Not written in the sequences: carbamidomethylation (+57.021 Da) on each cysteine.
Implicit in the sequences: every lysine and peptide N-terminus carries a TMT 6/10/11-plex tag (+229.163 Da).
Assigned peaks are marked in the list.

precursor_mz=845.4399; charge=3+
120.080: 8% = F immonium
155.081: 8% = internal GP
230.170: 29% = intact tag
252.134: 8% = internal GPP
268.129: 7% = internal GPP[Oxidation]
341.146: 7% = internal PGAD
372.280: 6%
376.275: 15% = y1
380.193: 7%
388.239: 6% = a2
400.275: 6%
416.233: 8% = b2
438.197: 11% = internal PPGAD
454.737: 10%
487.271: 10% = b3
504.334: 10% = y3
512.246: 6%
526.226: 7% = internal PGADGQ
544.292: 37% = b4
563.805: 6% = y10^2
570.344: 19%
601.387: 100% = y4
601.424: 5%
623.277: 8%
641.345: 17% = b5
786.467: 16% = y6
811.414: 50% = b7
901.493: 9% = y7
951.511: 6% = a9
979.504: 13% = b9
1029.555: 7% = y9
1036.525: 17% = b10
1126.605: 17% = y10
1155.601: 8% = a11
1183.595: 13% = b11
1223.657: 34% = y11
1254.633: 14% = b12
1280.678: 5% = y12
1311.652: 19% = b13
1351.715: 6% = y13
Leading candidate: GEAGPP[Oxidation]GPAGFAGPPGADGQPGAK, 0.75
Observed mass: 2533.298 Da

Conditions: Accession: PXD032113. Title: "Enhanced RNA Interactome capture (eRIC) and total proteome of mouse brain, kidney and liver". organism=Mus musculus. Digestion enzyme: trypsin. For these measurements the instrument was Orbitrap Fusion Lumos.